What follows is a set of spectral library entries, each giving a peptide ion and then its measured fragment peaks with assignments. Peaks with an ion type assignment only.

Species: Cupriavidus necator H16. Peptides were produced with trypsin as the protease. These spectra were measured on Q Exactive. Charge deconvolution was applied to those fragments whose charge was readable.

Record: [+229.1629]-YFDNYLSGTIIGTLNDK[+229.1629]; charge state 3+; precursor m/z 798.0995
932.438 = 1.00 <b5>
230.172 = 0.86 <whole tag>
769.375 = 0.76 <b4>
376.278 = 0.74 <y1>
136.077 = 0.64 <immonium Y>
605.349 = 0.50 <y3>
876.502 = 0.46 <y6>
1272.614 = 0.41 <b9-H2O>
1045.522 = 0.39 <b6>
120.082 = 0.35 <immonium F>
655.332 = 0.27 <b3>
989.586 = 0.27 <y7>
1132.556 = 0.26 <b7>
904.443 = 0.19 <a5>
491.305 = 0.16 <y2>
718.433 = 0.13 <y4>
858.490 = 0.13 <y6-H2O>
1290.623 = 0.12 <b9>
819.483 = 0.10 <y5>
201.125 = 0.09 <internal LS>
393.236 = 0.09 <b1>
187.145 = 0.08 <internal TI-CO>
540.305 = 0.08 <b2>
215.140 = 0.08 <internal TI>
183.114 = 0.07 <internal LS-H2O>
159.078 = 0.07 <internal GT>
171.114 = 0.07 <internal IG>
143.119 = 0.07 <internal IG-CO>
1189.569 = 0.06 <b8>
197.130 = 0.06 <internal TI-H2O>
228.136 = 0.05 <internal LN>
Match probability: 0.99